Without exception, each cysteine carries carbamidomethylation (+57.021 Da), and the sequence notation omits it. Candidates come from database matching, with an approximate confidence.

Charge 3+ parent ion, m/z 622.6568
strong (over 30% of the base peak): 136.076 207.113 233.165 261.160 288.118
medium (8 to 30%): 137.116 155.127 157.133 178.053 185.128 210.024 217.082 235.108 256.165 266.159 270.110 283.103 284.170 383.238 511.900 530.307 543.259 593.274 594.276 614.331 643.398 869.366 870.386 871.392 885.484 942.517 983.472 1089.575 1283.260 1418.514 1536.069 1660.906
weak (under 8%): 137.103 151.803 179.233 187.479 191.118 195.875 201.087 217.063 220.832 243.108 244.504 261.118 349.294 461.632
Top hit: AYSEALAAFGNGALFVEK[+8.0142] - confident, 99%
Mods: a heavy SILAC label on K18
Monoisotopic mass: 1864.9451 Da
Matched intensity: 65%
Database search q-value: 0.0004
Observed mass: 1864.949 Da
Peak assignments:
  136.076 imm Y
  137.116 y1-H2O+
  155.127 y1+
  157.133 internal-AL-CO
  185.128 internal-AL
  201.087 internal-EA
  207.113 a2+
  217.082 internal-SE
  233.165 internal-LF-CO
  235.108 b2+
  243.108 internal-NGA
  256.165 internal-ALA
  261.160 internal-LF
  266.159 y2-H2O+
  270.110 internal-SEA-H2O
  284.170 y2+
  288.118 internal-SEA
  383.238 y3+
  530.307 y4+
  942.517 y9+
  1089.575 y10+

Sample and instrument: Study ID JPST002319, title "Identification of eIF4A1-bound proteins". Species sampled: Homo sapiens. Sample details: strain: HEK293; material: cells; extract: streptavidin pulldown; silac mix: light naive cells vs heavy SBP-tagged eIF4A1-expressing cells. The enzyme used for digestion was trypsin. The experiment used Q Exactive as its mass spectrometer.